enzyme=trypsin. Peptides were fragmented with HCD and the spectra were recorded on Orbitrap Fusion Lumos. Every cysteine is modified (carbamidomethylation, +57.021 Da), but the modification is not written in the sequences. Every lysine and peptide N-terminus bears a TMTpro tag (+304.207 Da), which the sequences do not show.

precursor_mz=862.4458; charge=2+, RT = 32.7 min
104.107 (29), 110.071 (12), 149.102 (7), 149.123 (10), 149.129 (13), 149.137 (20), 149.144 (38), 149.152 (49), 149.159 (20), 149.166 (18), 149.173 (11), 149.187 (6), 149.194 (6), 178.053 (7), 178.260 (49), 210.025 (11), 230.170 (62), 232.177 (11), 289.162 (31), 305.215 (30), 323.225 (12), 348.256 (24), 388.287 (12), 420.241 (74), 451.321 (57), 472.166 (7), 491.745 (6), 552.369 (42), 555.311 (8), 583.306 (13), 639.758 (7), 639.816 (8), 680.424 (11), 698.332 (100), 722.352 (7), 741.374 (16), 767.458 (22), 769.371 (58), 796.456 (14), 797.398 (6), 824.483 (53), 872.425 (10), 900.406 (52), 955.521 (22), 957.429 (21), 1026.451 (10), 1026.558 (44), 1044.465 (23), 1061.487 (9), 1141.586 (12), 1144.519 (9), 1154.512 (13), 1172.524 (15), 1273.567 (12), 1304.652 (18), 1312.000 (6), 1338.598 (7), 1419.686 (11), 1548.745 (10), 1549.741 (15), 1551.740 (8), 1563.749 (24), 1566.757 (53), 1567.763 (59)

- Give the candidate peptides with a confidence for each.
  DYDAMGSQTK
Conf.: 0.99

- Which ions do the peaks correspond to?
  451.32 → y1
552.37 → y2
680.42 → y3
767.46 → y4
824.48 → y5
955.52 → y6
1026.56 → y7
1141.59 → y8
1304.65 → y9
420.24 → b1
583.31 → b2
698.33 → b3
769.37 → b4
900.41 → b5
957.43 → b6
1044.47 → b7
1172.52 → b8
1273.57 → b9
1026.45 → b7-H2O
1154.51 → b8-H2O
555.31 → a2
741.37 → a4
305.22 → whole tag

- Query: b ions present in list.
  b1, b2, b3, b4, b5, b6, b7, b8 and b9.